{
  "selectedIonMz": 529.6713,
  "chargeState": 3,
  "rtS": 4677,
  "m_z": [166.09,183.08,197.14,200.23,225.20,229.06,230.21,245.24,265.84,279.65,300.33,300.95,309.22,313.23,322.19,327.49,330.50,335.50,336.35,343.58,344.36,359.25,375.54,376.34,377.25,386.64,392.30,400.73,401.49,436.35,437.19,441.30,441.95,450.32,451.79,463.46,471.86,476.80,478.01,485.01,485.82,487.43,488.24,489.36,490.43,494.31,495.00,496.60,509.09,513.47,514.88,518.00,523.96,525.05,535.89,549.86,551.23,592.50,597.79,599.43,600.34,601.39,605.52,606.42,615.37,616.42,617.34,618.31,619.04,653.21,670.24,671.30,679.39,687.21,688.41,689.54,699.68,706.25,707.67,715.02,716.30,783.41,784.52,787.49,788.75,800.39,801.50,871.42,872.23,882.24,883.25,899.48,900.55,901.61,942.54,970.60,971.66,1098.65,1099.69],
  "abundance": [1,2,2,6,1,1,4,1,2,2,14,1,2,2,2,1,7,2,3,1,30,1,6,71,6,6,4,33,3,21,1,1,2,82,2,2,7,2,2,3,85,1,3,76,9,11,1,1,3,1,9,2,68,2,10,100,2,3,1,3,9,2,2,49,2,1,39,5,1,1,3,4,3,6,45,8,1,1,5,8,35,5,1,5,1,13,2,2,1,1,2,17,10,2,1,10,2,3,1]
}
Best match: [TMT6plex]-RATELVAQLK[TMT6plex] 99%
Mods: a TMT 6/10/11-plex tag on the N-terminus and a TMT 6/10/11-plex tag on K10; Monoisotopic mass: 1585.9921 Da; Bond coverage: 7 of 9; Neutral mass: 1585.992 Da; Order taken from the database: R1-T3
Peak identities: {"549.86": "b8^2", "485.82": "b7^2", "450.32": "b6^2", "489.36": "y2", "376.34": "y1", "523.96": "precursor-H2O^3", "606.42": "b9^2", "688.41": "y4", "617.34": "y3", "400.73": "b5^2", "344.36": "b4^2", "899.48": "b6", "800.39": "b5", "970.60": "b7", "490.43": "y2+i", "600.34": "y3-NH3", "689.54": "y4+i", "377.25": "y1+i", "687.21": "b4", "783.41": "b5-NH3", "787.49": "y5", "618.31": "y3+i", "599.43": "y3-H2O", "1098.65": "b8", "971.66": "b7+i", "309.22": "y3^2", "279.65": "b3^2", "801.50": "b5+i", "1099.69": "b8+i", "784.52": "b5-NH3+i"}

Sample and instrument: The sample originates from Paratrimastix pyriformis. Sample details: material: cells; tmt channels: differential centrifugation subcellular fractions (LOPIT). Proteins were cut into peptides with trypsin. Precursors were fragmented using CID; instrument: Orbitrap Fusion. Low-resolution MS/MS; allow 0.5 m/z on fragment masses.